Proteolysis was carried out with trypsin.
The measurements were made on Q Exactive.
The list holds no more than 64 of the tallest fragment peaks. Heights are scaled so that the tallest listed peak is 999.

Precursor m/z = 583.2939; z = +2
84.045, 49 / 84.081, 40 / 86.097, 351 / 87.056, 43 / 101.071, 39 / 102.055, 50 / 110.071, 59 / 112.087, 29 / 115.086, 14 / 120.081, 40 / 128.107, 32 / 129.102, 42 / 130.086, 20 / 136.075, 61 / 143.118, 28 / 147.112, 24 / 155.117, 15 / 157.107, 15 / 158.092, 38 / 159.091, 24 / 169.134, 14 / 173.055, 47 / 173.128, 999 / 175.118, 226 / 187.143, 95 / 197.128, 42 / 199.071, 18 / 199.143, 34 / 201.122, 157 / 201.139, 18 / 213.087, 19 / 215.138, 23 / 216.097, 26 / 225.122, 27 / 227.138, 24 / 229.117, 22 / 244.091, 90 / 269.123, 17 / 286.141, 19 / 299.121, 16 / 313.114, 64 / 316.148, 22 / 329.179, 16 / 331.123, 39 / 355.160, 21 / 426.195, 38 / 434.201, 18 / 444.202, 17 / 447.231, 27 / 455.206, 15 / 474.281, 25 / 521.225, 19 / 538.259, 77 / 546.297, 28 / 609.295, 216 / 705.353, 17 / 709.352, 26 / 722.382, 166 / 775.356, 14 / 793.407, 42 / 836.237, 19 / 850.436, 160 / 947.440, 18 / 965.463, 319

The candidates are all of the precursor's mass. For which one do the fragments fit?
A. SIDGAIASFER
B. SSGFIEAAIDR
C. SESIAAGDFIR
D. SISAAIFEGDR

The answer is SIDGAIASFER, option A.

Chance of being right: 0.99
Peak annotations: 173.128 -> a2, 86.097 -> imm(L/I), 965.463 -> y9, 175.118 -> y1, 609.295 -> y5, 722.382 -> y6, 850.436 -> y8, 201.122 -> b2, 244.091 -> DGA internal, 538.259 -> y4, 102.055 -> imm(E), 84.045 -> imm(E-H2O), 173.055 -> DG internal, 120.081 -> imm(F), 426.195 -> b5-H2O, 158.092 -> y1-NH3, 112.087 -> imm(R-NH3), 316.148 -> b3, 229.117 -> ID internal, 355.160 -> b4-H2O, 434.201 -> y3-NH3, 705.353 -> y6-NH3, 444.202 -> b5, 157.107 -> y1-H2O